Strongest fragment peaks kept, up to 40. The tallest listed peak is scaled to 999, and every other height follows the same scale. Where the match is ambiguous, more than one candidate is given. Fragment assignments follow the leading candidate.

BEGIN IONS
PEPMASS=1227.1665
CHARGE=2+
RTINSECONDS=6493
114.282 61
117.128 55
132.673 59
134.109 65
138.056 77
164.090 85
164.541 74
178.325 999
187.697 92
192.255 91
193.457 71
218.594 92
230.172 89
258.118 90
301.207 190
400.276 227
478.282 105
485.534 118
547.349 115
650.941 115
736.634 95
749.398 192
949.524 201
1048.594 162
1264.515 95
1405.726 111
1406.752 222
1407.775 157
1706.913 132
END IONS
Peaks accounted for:
| m/z | ion |
|---|---|
| 478.282 | y(4) |
| 1405.726 | y(13) |
| 301.207 | b(1) +[TMT6plex]-A |
| 400.276 | b(2) +V |
| 547.349 | b(3) +F |
| 749.398 | b(5) +SD |
| 949.524 | b(7) +SL |
| 1048.594 | b(8) +V |
| 230.172 | tag ion |
Hits:
1. [TMT6plex]-AVFSDSLVPALEAFGLEGVFR: highly likely
Modified residues: a TMT 6/10/11-plex tag on the N-terminus
Formula: C112[13C]4H178N25[15N]O32
Monoisotopic mass: 2452.3205 Da
Share of listed intensity explained: 33%
Cleavages seen: 7 of 20
Protein's organism: Homo sapiens
Measured neutral mass: 2452.318 Da
Residues the ladder does not order: S4-D5, S6-L7, P9-E17, G18-R21

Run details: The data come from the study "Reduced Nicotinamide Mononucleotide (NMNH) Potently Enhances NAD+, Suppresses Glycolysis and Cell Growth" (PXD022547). The material is from Homo sapiens. Digestion protease: trypsin. Note that the data were acquired on Orbitrap Fusion Lumos with HCD fragmentation.